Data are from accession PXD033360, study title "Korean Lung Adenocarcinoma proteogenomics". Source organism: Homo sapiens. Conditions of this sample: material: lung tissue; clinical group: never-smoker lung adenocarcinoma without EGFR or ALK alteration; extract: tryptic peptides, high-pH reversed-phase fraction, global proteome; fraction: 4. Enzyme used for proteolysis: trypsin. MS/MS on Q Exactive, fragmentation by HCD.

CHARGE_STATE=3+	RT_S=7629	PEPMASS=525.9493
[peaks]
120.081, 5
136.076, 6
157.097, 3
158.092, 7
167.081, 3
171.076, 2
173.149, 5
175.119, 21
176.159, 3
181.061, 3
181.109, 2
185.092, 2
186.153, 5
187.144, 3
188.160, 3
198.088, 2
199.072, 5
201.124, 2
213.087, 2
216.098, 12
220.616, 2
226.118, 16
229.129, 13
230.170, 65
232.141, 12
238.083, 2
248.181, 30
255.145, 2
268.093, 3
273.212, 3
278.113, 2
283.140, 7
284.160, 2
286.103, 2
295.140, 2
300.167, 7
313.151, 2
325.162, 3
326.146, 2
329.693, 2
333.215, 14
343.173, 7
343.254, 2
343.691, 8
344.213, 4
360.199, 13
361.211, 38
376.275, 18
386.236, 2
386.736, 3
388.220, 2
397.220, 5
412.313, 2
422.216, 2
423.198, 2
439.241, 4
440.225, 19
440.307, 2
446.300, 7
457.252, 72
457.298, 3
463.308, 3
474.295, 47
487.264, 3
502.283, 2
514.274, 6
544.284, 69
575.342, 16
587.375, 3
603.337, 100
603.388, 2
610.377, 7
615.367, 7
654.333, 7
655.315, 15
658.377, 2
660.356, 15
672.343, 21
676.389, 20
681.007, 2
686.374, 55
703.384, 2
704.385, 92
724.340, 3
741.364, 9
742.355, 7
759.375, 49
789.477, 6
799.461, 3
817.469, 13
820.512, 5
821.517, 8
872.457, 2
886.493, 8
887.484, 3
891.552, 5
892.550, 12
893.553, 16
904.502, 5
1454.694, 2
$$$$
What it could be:
* [+229.1629]-MLETLSQSPQGR - almost certain
Modified residues: a TMT 6/10/11-plex tag on the N-terminus; Chemical formula: C63[13C]4H115N18[15N]O22S; Calculated monoisotopic mass: 1574.8289 Da; Mass error: -1.8 ppm; Matched intensity: 77%; From protein: Poly(rC)-binding protein 1 (PCBP1, Q15365); Protein's organism: Homo sapiens; Measured neutral mass: 1574.826 Da; Cleavage: one end was not made by the enzyme
Ions assigned: 157.097 -> SP-CO internal | 158.092 -> y1-NH3+ | 167.081 -> SP-H2O internal | 175.119 -> y1+ | 185.092 -> SP internal | 198.088 -> SQ-H2O internal | 201.124 -> LS internal | 216.098 -> SQ internal | 220.616 -> y4-NH3++ | 226.118 -> PQ internal | 229.129 -> y4++ | 230.170 -> tag ion | 232.141 -> y2+ | 283.140 -> PQG internal | 295.140 -> QSP-H2O internal | 313.151 -> QSP internal | 333.215 -> a1+ | 343.173 -> y3-NH3+ | 360.199 -> y3+ | 361.211 -> b1+ | 439.241 -> y4-H2O+ | 440.225 -> y4-NH3+ | 446.300 -> a2+ | 457.252 -> y4+ | 474.295 -> b2+ | 544.284 -> y5+ | 575.342 -> a3+ | 603.337 -> b3+ | 654.333 -> y6-H2O+ | 655.315 -> y6-NH3+ | 672.343 -> y6+ | 676.389 -> a4+ | 686.374 -> b4-H2O+ | 704.385 -> b4+ | 741.364 -> y7-H2O+ | 742.355 -> y7-NH3+ | 759.375 -> y7+ | 789.477 -> a5+ | 799.461 -> b5-H2O+ | 817.469 -> b5+ | 872.457 -> y8+ | 886.493 -> b6-H2O+ | 904.502 -> b6+